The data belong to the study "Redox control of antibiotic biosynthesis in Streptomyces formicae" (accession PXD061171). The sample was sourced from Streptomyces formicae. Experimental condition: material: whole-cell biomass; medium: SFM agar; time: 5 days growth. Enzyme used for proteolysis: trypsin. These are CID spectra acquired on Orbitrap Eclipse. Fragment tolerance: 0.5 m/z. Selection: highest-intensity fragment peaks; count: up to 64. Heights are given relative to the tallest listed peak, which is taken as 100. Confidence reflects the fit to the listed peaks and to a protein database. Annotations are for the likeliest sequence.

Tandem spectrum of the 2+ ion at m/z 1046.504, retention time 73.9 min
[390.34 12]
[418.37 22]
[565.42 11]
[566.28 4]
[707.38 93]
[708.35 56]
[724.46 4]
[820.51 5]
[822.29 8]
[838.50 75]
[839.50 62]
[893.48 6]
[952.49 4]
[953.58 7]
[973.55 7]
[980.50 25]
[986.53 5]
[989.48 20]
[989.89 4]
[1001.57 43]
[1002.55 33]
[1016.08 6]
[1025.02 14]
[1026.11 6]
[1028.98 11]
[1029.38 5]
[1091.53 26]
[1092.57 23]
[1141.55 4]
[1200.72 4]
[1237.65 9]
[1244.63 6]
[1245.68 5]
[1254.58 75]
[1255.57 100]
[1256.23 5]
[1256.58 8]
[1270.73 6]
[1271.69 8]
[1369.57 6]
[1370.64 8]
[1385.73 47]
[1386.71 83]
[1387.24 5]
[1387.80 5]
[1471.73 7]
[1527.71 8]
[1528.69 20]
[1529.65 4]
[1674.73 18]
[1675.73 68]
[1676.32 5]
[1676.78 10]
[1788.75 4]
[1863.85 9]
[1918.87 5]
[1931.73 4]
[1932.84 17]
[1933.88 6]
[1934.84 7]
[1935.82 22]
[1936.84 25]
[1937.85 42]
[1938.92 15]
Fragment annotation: 707.38 [y6], 838.50 [b5], 1254.58 [y11], 708.35 [y6 isotope], 1385.73 [b10], 1001.57 [b6], 1002.55 [b6 isotope], 1091.53 [y10], 418.37 [b1], 1674.73 [y15], 390.34 [a1], 565.42 [b2], 1237.65 [y11-17], 1527.71 [y14], 822.29 [y7], 973.55 [a6], 1270.73 [b9], 893.48 [y8], 1369.57 [y12], 820.51 [b5-18], 566.28 [b2 isotope]
Proposed sequence: [TMTpro]-IFGTDYPTADGTC[Carbamidomethyl]VRD
Probability: 0.99
Formula: C84[13C]7H139N21[15N]2O31S
Matched intensity: 45%
Bond coverage: 8 of 15
From protein: UDP-glucose 4-epimerase (KY5_0697c, A0A291Q2J6)
Protein's organism: Streptomyces formicae
Observed mass: 2090.993 Da
Specificity: one end was not made by the enzyme